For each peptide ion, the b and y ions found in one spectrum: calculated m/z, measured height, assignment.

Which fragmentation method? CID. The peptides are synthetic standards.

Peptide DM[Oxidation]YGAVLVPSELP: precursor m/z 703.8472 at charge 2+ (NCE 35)
865.41=100 "b8"
542.28=91 "y5"
1291.62=33 "b12"
1291.66=33 "y12"
641.35=31 "y6"
1144.62=30 "y11"
766.34=27 "b7"
653.26=23 "b6"
754.43=12 "y7"
554.19=12 "b5"
962.47=10 "b9"
853.50=8 "y8"
263.07=7 "b2"
1178.54=5 "b11"
229.15=5 "y2"
981.56=3 "y10"
426.13=3 "b3"
445.23=3 "y4"
483.15=2 "b4"
358.20=2 "y3"
1049.50=1 "b10"

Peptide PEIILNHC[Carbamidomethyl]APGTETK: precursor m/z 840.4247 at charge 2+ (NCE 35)
632.33=100 "y6"
1048.52=96 "b9"
1114.49=58 "y10"
727.38=56 "y13(2+)"
1227.58=48 "y11"
1000.45=46 "y9"
863.39=30 "y8"
817.46=29 "b7"
703.36=25 "y7"
340.19=24 "b3"
1432.69=23 "b13"
977.49=21 "b8"
614.29=19 "y11(2+)"
453.27=18 "b4"
1340.66=16 "y12"
670.84=13 "y12(2+)"
566.35=9 "b5"
791.90=8 "y14(2+)"
680.40=8 "b6"
1303.65=7 "b12"
535.27=5 "y5"
1202.60=4 "b11"
1533.74=4 "b14"
377.20=3 "y3"
652.33=3 "b12(2+)"
716.85=3 "b13(2+)"
478.25=3 "y4"
248.16=3 "y2"
1453.75=3 "y13"
557.75=2 "y10(2+)"
1145.58=2 "b10"
409.23=2 "b7(2+)"
352.18=1 "y7(2+)"
500.73=1 "y9(2+)"
573.29=1 "b10(2+)"
432.20=1 "y8(2+)"
489.25=1 "b8(2+)"

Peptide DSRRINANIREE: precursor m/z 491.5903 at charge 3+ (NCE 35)
660.33=100 "y5"
546.29=99 "y4"
731.37=56 "y6"
557.80=41 "y9(2+)"
845.41=25 "y7"
407.22=22 "b7(2+)"
958.50=14 "y8"
663.36=11 "b11(2+)"
423.21=10 "y7(2+)"
598.83=10 "b10(2+)"
628.35=8 "b5"
314.68=7 "b5(2+)"
742.40=7 "b6"
515.27=6 "b4"
277.10=4 "y2"
203.07=2 "b2"
813.43=2 "b7"
273.65=1 "y4(2+)"
927.48=1 "b8"
679.37=1 "y11(2+)"
1040.56=1 "b9"
180.09=1 "b3(2+)"
148.06=1 "y1"
1196.66=1 "b10"
1114.60=1 "y9"

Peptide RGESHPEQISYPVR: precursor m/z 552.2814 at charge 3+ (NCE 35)
567.26=100 "b5"
461.21=52 "b8(2+)"
621.34=48 "y5"
544.79=47 "y9(2+)"
862.48=37 "y7"
397.18=35 "b7(2+)"
734.42=27 "y6"
534.30=19 "y4"
517.75=16 "b9(2+)"
371.24=14 "y3"
343.17=8 "b3"
1088.57=6 "y9"
656.84=6 "y11(2+)"
793.36=5 "b7"
284.14=4 "b5(2+)"
991.52=4 "y8"
430.20=4 "b4"
642.80=4 "b11(2+)"
175.12=3 "y1"
691.33=3 "b12(2+)"
561.27=2 "b10(2+)"
431.74=2 "y7(2+)"
740.86=2 "b13(2+)"
332.66=2 "b6(2+)"
921.42=2 "b8"
496.26=1 "y8(2+)"
214.13=1 "b2"
749.87=1 "y13(2+)"
311.17=1 "y5(2+)"
367.71=1 "y6(2+)"
274.19=1 "y2"
664.32=1 "b6"
1034.50=1 "b9"
1284.60=1 "b11"
215.61=1 "b4(2+)"
267.66=1 "y4(2+)"
1121.53=1 "b10"
186.12=1 "y3(2+)"
1225.63=1 "y10"
1480.72=1 "b13"

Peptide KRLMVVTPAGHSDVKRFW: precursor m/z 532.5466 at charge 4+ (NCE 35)
650.33=100 "y11(2+)"
433.89=77 "y11(3+)"
467.57=27 "y12(3+)"
700.86=27 "y12(2+)"
414.76=26 "b7(2+)"
368.22=25 "y5(2+)"
696.87=19 "b13(2+)"
641.70=11 "b17(3+)"
566.29=11 "y9(2+)"
628.40=10 "b5"
364.24=10 "b6(2+)"
828.51=10 "b7"
727.46=9 "b6"
601.81=8 "y10(2+)"
750.39=7 "y13(2+)"
810.46=5 "b15(2+)"
205.10=5 "y1"
464.92=4 "b13(3+)"
276.84=4 "b7(3+)"
314.70=4 "b5(2+)"
469.25=4 "y7(2+)"
735.43=3 "y5"
397.57=3 "b11(3+)"
636.36=3 "y4"
667.03=3 "y17(3+)"
639.36=3 "b12(2+)"
508.27=2 "y3"
595.84=2 "b11(2+)"
498.80=2 "b9(2+)"
500.60=2 "y13(3+)"
463.29=2 "b8(2+)"
799.93=2 "y14(2+)"
398.29=1 "b3"
937.49=1 "y7"
318.68=1 "y4(2+)"
850.46=1 "y6"
285.20=1 "b2"
352.17=1 "y2"
592.67=1 "b16(3+)"
746.41=1 "b14(2+)"
425.73=1 "y6(2+)"
614.99=1 "y16(3+)"
358.85=1 "y8(3+)"
426.58=1 "b12(3+)"
577.30=1 "y15(3+)"
309.19=1 "b8(3+)"
284.16=1 "y6(3+)"
265.17=1 "b4(2+)"
332.87=1 "b9(3+)"
540.64=1 "b15(3+)"
243.16=1 "b6(3+)"
1131.57=1 "y9"
210.14=1 "b5(3+)"
212.79=1 "y4(3+)"
865.45=1 "y15(2+)"
245.81=1 "y5(3+)"
1074.55=1 "y8"
996.60=1 "b9"
925.57=1 "b8"
529.33=1 "b4"
177.11=1 "b4(3+)"
1053.62=1 "b10"
1299.66=1 "y11"
888.51=1 "b16(2+)"
921.99=1 "y16(2+)"
1202.61=1 "y10"
527.32=1 "b10(2+)"
313.17=1 "y7(3+)"
1400.71=1 "y12"

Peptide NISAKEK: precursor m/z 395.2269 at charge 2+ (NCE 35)
562.32=100 "y5"
228.13=18 "b2"
338.21=7 "y6(2+)"
475.29=6 "y4"
386.20=5 "b4"
643.34=3 "b6"
315.17=2 "b3"
404.25=1 "y3"
147.11=1 "y1"
675.40=1 "y6"
276.16=1 "y2"
281.66=1 "y5(2+)"
514.30=1 "b5"
322.17=1 "b6(2+)"
238.15=1 "y4(2+)"

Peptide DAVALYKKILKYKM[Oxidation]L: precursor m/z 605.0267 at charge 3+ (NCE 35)
764.47=100 "y12(2+)"
814.00=37 "y13(2+)"
767.97=21 "b13(2+)"
672.41=12 "y10(2+)"
698.39=11 "y5"
286.14=8 "b3"
570.30=8 "y4"
811.47=7 "y6"
187.07=5 "b2"
357.18=5 "b4"
622.39=4 "b11(2+)"
889.51=4 "b8"
924.56=3 "y7"
279.14=3 "y2"
590.88=3 "y9(2+)"
470.26=3 "b5"
841.49=3 "b14(2+)"
526.83=2 "y8(2+)"
462.78=2 "y7(2+)"
407.23=2 "y3"
1052.65=2 "y8"
703.92=2 "b12(2+)"
633.32=2 "b6"
406.24=2 "y6(2+)"
1002.60=1 "b9"
1115.68=1 "b10"
558.34=1 "b10(2+)"
761.42=1 "b7"
349.70=1 "y5(2+)"
445.26=1 "b8(2+)"
849.52=1 "y14(2+)"
285.65=1 "y4(2+)"
381.21=1 "b7(2+)"
1180.75=1 "y9"
1243.78=1 "b11"
1406.84=1 "b12"
1343.81=1 "y10"
204.12=1 "y3(2+)"
1456.90=1 "y11"
1534.94=1 "b13"

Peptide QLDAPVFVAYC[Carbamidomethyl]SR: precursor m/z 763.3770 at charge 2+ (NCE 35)
1098.54=100 "y9"
656.28=74 "y5"
902.42=49 "y7"
585.24=47 "y4"
585.29=47 "y10(2+)"
1284.60=33 "y11"
549.77=30 "y9(2+)"
1169.58=16 "y10"
428.21=12 "b4"
422.18=12 "y3"
870.47=11 "b8"
941.51=11 "b9"
699.35=9 "y12(2+)"
624.34=8 "b6"
1001.49=6 "y8"
357.18=5 "b3"
1104.57=4 "b10"
262.15=3 "y2"
242.15=3 "b2"
1264.60=3 "b11"
378.18=2 "y6(2+)"
642.81=2 "y11(2+)"
1351.64=2 "b12"
501.25=2 "y8(2+)"
771.40=1 "b7"
1397.69=1 "y12"

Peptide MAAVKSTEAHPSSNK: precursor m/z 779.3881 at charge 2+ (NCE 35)
532.27=100 "y5"
1026.50=92 "b10"
1057.49=91 "y10"
1185.59=31 "y11"
740.37=30 "y7"
669.33=26 "y6"
274.12=25 "b3"
970.46=21 "y9"
706.34=21 "b14(2+)"
593.30=18 "y11(2+)"
889.44=15 "b9"
869.41=15 "y8"
642.83=13 "y12(2+)"
373.19=12 "b4"
345.19=11 "b7(2+)"
818.41=11 "b8"
435.21=10 "y8(2+)"
435.22=10 "y4"
588.32=8 "b6"
678.35=7 "y13(2+)"
348.19=5 "y3"
261.16=5 "y2"
1210.59=4 "b12"
1297.62=3 "b13"
1284.65=3 "y12"
501.29=3 "b5"
1123.56=3 "b11"
649.31=3 "b13(2+)"
689.37=3 "b7"
513.76=1 "b10(2+)"
1355.69=1 "y13"

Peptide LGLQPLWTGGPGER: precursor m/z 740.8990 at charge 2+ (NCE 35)
1069.54=100 "y10"
673.33=27 "y7"
412.26=19 "b4"
572.28=15 "y6"
859.41=15 "y8"
808.47=10 "b7"
599.30=8 "y11(2+)"
535.27=7 "y10(2+)"
622.39=7 "b6"
909.52=6 "b8"
684.36=5 "y13(2+)"
515.26=5 "y5"
284.20=4 "b3"
655.85=4 "y12(2+)"
966.54=3 "b9"
458.24=3 "y4"
972.49=3 "y9"
509.31=2 "b5"
1197.60=2 "y11"
1306.68=2 "b13"
1023.56=2 "b10"
304.16=1 "y2"
486.75=1 "y9(2+)"
1177.64=1 "b12"
430.21=1 "y8(2+)"
1120.61=1 "b11"
361.18=1 "y3"
337.17=1 "y7(2+)"
1367.71=1 "y13"
1310.69=1 "y12"

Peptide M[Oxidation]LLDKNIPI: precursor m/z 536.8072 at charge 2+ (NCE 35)
844.46=100 "b7"
229.15=60 "y2"
471.26=13 "b8(2+)"
812.49=6 "y7"
699.40=6 "y6"
374.21=4 "b3"
261.13=3 "b2"
941.51=2 "b8"
731.38=2 "b6"
342.24=2 "y3"
584.38=2 "y5"
489.24=1 "b4"
422.73=1 "b7(2+)"
617.33=1 "b5"
456.28=1 "y4"
366.19=1 "b6(2+)"
925.57=1 "y8"
309.17=1 "b5(2+)"

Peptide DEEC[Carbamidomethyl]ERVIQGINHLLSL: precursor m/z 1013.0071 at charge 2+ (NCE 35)
903.94=100 "b15(2+)"
847.40=81 "b14(2+)"
790.86=63 "b13(2+)"
1329.61=38 "b11"
947.46=35 "b16(2+)"
1159.50=26 "b9"
955.49=23 "y16(2+)"
994.57=23 "y9"
1443.65=20 "b12"
1031.45=18 "b8"
866.51=12 "y8"
890.97=12 "y15(2+)"
696.40=9 "y6"
918.36=9 "b7"
582.36=6 "y5"
1216.53=6 "b10"
826.45=5 "y14(2+)"
819.29=5 "b6"
1107.65=4 "y10"
1580.71=3 "b13"
663.19=3 "b5"
1362.82=2 "y12"
809.49=2 "y7"
1206.72=2 "y11"
608.77=2 "b10(2+)"
665.31=1 "b11(2+)"
445.30=1 "y4"
722.33=1 "b12(2+)"
746.44=1 "y13(2+)"
603.86=1 "y11(2+)"
1491.86=1 "y13"
534.15=1 "b4"
580.26=1 "b9(2+)"
516.23=1 "b8(2+)"
1651.89=1 "y14"
554.33=1 "y10(2+)"
374.12=1 "b3"
1693.80=1 "b14"
1780.94=1 "y15"
332.22=1 "y3"